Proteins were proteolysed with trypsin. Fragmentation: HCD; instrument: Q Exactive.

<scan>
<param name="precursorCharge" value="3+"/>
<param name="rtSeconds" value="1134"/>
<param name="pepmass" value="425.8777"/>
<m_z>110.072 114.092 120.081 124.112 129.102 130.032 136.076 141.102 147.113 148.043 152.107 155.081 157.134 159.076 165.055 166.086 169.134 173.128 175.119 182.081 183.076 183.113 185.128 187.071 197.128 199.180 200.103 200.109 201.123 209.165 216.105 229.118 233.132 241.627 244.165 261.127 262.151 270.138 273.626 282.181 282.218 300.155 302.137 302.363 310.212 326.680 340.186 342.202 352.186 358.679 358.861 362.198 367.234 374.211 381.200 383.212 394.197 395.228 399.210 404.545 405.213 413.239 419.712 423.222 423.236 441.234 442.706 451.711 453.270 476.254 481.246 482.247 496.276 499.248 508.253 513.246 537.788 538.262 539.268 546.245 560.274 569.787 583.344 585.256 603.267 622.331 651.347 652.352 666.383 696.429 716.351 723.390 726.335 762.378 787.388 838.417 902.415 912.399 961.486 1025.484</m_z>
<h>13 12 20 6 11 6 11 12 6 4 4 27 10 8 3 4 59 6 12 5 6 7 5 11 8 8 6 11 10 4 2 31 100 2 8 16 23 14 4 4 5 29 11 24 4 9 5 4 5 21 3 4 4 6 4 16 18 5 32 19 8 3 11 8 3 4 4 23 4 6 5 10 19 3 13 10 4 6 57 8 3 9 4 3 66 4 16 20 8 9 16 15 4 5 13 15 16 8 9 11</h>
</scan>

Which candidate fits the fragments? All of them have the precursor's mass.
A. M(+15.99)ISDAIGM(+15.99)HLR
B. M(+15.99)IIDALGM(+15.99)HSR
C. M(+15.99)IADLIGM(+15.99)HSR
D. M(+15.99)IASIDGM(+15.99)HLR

Pick B, M(+15.99)IIDALGM(+15.99)HSR. Matching b and y ions: 3 for A, 18 for B, 13 for C and 3 for D.

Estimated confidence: very strong, 99%
Fragment matches: 110.072 [H immonium], 175.119 [y1], 197.128 [b2-CH4SO], 200.109 [y3++], 233.132 [a2], 241.627 [y4-CH4SO++], 261.127 [b2], 262.151 [y2], 270.138 [y5-CH4SO++], 273.626 [y4++], 300.155 [internal IDA], 302.137 [y5++], 310.212 [b3-CH4SO], 326.680 [y6-CH4SO++], 342.202 [internal IID], 358.679 [y6++], 362.198 [y7-CH4SO++], 374.211 [b3], 381.200 [y3-H2O], 394.197 [y7++], 399.210 [y3], 404.545 [p-CH4SO+++], 413.239 [internal IIDA], 419.712 [y8-CH4SO++], 442.706 [y8-H2O++], 451.711 [y8++], 476.254 [y9-CH4SO++], 482.247 [y4-CH4SO], 496.276 [b5-CH4SO], 499.248 [y9-H2O++], 508.253 [y9++], 539.268 [y5-CH4SO], 546.245 [y4], 560.274 [b5], 585.256 [y5-H2O], 603.267 [y5], 652.352 [y6-CH4SO], 666.383 [b7-CH4SO], 716.351 [y6], 723.390 [y7-CH4SO], 787.388 [y7], 838.417 [y8-CH4SO], 902.415 [y8]